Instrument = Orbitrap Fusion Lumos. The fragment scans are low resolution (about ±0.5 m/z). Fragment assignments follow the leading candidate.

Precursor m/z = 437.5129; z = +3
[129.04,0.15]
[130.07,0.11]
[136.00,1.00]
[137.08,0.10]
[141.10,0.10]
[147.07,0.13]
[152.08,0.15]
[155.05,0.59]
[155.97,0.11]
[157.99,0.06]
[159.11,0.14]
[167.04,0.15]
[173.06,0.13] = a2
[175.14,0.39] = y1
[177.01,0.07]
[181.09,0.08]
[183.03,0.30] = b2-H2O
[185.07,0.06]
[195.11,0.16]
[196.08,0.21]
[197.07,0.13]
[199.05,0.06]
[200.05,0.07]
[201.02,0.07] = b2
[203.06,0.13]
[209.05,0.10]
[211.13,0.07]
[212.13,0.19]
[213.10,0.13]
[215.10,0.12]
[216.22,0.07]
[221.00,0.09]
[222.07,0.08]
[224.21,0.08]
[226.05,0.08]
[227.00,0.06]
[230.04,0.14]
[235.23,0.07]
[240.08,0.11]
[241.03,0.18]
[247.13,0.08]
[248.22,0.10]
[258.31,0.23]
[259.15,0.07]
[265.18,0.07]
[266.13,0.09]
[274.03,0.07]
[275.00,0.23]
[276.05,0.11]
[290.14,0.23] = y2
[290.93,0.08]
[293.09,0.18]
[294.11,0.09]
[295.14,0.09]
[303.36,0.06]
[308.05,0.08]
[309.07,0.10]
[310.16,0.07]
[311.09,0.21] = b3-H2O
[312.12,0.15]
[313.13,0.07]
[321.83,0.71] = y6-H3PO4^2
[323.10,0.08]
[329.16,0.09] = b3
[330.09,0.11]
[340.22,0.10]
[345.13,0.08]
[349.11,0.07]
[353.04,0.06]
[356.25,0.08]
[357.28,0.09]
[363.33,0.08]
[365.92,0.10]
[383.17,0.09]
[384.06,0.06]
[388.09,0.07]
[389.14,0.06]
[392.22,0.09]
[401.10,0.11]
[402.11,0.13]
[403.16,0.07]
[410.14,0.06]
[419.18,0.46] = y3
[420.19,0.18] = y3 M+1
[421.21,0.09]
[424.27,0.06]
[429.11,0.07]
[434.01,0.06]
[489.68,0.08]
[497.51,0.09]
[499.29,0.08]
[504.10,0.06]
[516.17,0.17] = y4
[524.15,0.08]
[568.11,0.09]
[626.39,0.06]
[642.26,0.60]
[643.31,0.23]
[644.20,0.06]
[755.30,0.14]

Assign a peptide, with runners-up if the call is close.
EAQELGS[Phospho]PEDR
Reliability: 99%
Competing matches: n/a

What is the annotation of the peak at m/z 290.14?
m/z 290.14, ion y2, the last 2 residues (DR), charge 1+.

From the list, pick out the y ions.
y1, y2, y3 and y4.